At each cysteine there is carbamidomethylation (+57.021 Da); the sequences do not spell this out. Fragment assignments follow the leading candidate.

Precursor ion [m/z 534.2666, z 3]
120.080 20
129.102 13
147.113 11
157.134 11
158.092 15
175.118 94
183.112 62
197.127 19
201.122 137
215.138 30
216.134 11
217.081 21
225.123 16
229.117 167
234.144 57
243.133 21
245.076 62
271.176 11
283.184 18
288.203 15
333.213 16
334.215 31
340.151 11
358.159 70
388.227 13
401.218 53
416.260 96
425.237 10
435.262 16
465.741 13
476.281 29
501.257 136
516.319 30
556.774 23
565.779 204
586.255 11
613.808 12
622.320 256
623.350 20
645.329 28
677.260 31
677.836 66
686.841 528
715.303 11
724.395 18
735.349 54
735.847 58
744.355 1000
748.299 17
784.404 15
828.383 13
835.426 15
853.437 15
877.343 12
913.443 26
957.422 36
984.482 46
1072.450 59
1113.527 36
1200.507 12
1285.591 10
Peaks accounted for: y1-NH3 = 158.092, y1 = 175.118, a2 = 201.122, int(EL-CO) = 215.138, int(DE-CO) = 217.081, int(EL-H2O) = 225.123, b2 = 229.117, int(EL) = 243.133, int(DE) = 245.076, y2-NH3 = 271.176, y2 = 288.203, b3-H2O = 340.151, b3 = 358.159, y6++ = 401.218, y3 = 416.260, y7++ = 465.741, y8++ = 501.257, y9-H2O++ = 556.774, y9++ = 565.779, y10-NH3++ = 613.808, y10++ = 622.320, y5 = 645.329, y11-H2O++ = 677.836, y11++ = 686.841, y12-H2O++ = 735.349, y12-NH3++ = 735.847, y12++ = 744.355, y6-NH3 = 784.404, y7-NH3 = 913.443, y8-NH3 = 984.482, y9-NH3 = 1113.527
Proposed sequence: IDELEAERNDQLR
P(correct): 99%
PTMs: none
Cleavages seen: 11 of 12
Stretches of unproven order: N9-D10

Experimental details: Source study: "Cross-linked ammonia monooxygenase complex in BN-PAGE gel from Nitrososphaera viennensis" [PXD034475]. Sampled organism(s): Nitrososphaera viennensis EN76. The sample: strain: EN76; material: membrane protein complex (ammonia monooxygenase band); treatment: DSSO cross-linking; medium: freshwater medium with ammonium chloride and pyruvate, continuous culture; extract: DDM membrane extract, BN-PAGE band 7. Protein cleavage by trypsin. Spectra from Q Exactive HF, fragmentation method HCD.